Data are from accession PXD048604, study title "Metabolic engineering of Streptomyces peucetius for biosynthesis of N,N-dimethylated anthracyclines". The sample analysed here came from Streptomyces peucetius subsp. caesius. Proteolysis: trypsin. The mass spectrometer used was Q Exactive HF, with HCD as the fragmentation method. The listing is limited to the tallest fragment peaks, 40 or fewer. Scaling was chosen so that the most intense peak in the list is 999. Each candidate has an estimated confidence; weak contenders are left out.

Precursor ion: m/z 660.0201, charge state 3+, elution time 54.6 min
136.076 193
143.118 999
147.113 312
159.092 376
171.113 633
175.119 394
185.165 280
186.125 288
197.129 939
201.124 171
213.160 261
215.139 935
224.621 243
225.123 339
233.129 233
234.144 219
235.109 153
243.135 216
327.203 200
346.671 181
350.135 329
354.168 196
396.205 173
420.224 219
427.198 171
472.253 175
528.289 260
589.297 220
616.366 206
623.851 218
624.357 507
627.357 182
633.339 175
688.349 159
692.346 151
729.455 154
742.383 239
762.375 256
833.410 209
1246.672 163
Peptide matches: {"GLAPSAVHAEVLAEAAAWSK": "90%"}
Error: +3.3 ppm | Explained intensity: 28% | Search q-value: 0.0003 | Protein match: AAA family ATPase (OGH68_26020, A0ABY6IC45)
Peak annotations:
| m/z | ion |
|---|---|
| 143.118 | a2 |
| 171.113 | b2 |
| 159.092 | Imm-W |
| 147.113 | y1 |
| 762.375 | y7 |
| 234.144 | y2 |
| 420.224 | y3 |
| 833.410 | y8 |
| 633.339 | y6 |